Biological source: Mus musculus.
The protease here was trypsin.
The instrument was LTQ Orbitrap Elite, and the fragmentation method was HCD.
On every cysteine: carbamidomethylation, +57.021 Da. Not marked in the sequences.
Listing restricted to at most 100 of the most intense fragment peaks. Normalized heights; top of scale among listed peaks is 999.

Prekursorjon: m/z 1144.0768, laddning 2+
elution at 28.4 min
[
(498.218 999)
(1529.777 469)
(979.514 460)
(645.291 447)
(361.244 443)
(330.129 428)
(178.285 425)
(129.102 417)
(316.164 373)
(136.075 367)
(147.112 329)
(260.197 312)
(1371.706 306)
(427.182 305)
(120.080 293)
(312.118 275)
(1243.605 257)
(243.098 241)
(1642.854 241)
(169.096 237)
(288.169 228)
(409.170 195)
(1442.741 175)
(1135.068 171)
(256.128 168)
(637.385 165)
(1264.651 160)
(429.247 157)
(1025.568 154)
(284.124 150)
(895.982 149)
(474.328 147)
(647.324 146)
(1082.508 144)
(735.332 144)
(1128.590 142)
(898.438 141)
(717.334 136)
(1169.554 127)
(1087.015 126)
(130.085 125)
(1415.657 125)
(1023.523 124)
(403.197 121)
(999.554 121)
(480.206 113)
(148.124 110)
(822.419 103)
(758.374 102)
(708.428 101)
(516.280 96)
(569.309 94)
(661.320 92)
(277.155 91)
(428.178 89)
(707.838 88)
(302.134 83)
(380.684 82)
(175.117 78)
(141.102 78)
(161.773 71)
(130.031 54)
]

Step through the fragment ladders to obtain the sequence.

The precursor ion at m/z 1144.0768 carries charge 2+, so its neutral mass is 2286.139 Da.

The y series goes from the C-terminus, and its starting value is water plus a proton (19.018):
y1 147.112: +128.094 = K
y2 260.197: +113.085 = L/I
y3 361.244: +101.047 = T
y4 474.328: +113.084 = L/I
y5 637.385: +163.057 = Y
y6 708.428: +71.043 = A
y(n) 999.554: +291.126 = a gap (could be Q + Y, in either order)
y(n) 1128.590: +129.036 = E
y(n) 1243.605: +115.015 = D
y(n) 1371.706: +128.101 = K
y(n) 1442.741: +71.035 = A
y(n) 1529.777: +87.036 = S
y(n) 1642.854: +113.077 = L/I
MH+ - last y ion: 644.29 = a gap, left open

b-ion ladder, read starting at the N-terminus, from a single proton (1.007):
b2 243.098: +242.091 = a gap (could be N + Q, in either order)
b3 330.129: +87.031 = S
b4 427.182: +97.053 = P
b5 498.218: +71.036 = A
b6 645.291: +147.073 = F
b7 758.374: +113.083 = L/I

Partial sequence: {242.091}SPAFLSAKDE{291.126}AYLTLK. Read L as L or I.

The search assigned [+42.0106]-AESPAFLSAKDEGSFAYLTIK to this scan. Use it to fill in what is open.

[+42.0106]-AE weighs 242.090, for the gap of 242.091.
GSF weighs 291.122, for the gap of 291.126.
Total: 2286.142 Da calculated, 2286.139 Da from the precursor.

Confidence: almost certain
Fragment ions: 120.080 imm(F), 129.102 y1-H2O, 130.085 y1-NH3, 136.075 imm(Y), 141.102 int(PA-CO), 147.112 y1, 169.096 int(PA), 243.098 b2, 256.128 int(SPA), 260.197 y2, 277.155 int(YL), 302.134 a3, 312.118 b3-H2O, 316.164 int(PAF), 330.129 b3, 361.244 y3, 403.197 int(SPAF), 409.170 b4-H2O, 427.182 b4, 429.247 int(PAFL), 474.328 y4, 480.206 b5-H2O, 498.218 b5, 516.280 int(PAFLS), 637.385 y5, 645.291 b6, 708.428 y6, 758.374 b7, 898.438 b9-H2O, 979.514 y18 2+, 999.554 y9, 1128.590 y10, 1135.068 precursor-H2O 2+, 1243.605 y11, 1371.706 y12, 1442.741 y13, 1529.777 y14, 1642.854 y15